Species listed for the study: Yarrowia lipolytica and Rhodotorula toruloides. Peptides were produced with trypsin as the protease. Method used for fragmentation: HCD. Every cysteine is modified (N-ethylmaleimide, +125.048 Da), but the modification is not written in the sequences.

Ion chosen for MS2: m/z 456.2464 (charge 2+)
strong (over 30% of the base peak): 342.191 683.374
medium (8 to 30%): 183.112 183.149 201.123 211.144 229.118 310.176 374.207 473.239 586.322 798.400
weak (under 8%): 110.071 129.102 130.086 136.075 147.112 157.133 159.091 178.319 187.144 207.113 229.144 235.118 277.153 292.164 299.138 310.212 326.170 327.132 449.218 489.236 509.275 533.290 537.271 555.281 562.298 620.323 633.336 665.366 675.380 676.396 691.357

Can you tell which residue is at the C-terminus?
Lysine (K).

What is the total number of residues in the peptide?
7 residues in total.

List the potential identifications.
#1 IDPLYYK	99%

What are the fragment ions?
y1 147.112; y2 310.176; y3 473.239; y4 586.322; y5 683.374; y5(2+) 342.191; y6 798.400; b2 229.118; b3 326.170; y1-H2O 129.102; y1-NH3 130.086; y2-H2O 292.164; a2 201.123; PL-CO internal 183.149; PL internal 211.144; LY internal 277.153; YY-CO internal 299.138; YY internal 327.132; PLY internal 374.207; DPLY internal 489.236; PLYY internal 537.271; imm. Y 136.075

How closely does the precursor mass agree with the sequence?
The deviation from the calculated m/z of 456.2473 is -1.9 ppm.